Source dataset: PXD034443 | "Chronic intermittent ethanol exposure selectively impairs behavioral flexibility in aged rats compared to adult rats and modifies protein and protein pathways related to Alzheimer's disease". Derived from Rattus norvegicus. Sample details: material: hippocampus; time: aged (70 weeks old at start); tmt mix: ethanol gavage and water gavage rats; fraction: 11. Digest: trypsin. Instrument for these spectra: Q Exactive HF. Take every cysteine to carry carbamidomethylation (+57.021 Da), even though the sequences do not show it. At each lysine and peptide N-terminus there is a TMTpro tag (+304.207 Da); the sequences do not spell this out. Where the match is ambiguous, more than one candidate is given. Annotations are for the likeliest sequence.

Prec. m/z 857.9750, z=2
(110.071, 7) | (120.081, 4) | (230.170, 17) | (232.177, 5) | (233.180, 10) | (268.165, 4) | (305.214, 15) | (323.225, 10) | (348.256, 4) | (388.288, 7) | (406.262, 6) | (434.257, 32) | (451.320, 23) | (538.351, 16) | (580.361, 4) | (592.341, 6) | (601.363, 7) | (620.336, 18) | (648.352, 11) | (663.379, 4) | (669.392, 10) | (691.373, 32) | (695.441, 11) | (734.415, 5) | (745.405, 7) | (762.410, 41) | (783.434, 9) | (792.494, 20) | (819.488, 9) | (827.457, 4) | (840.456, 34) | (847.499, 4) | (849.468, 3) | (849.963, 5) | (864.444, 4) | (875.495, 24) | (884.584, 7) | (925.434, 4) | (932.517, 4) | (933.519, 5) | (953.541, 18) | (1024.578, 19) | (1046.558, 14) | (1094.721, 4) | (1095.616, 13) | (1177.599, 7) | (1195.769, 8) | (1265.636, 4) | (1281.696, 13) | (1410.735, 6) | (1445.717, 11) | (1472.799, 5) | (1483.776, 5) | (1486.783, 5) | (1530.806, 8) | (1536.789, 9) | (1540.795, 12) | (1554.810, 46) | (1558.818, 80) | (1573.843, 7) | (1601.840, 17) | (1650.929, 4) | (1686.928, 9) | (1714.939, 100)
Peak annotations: y1 +K 451.32; y2 +S 538.35; y3 +M 669.39; y4 +N 783.43; y5 +G 840.46; y6 +L 953.54; y7 +A 1024.58; y8 +A 1095.62; y9 +W 1281.70; b1 +E 434.26; b2 +W 620.34; b3 +A 691.37; b4 +A 762.41; b5 +L 875.50; b6 +G 932.52; b7 +N 1046.56; b8 +M 1177.60; a1 406.26; a2 592.34; a3 663.38; a4 734.42; a5 847.50; prec-NH3^2+ 849.47; prec 1714.94; intact tag 305.21; prec-NH3^2+ M+1 849.96
Proposed peptide: EWAALGNMSK, probability 99%
Modifications: only the fixed ones
Mass error: -0.9 ppm
Source protein: Golgi resident protein GCP60 (Acbd3, Q7TNY6)
Species: Rattus norvegicus
Residues the ladder does not order: none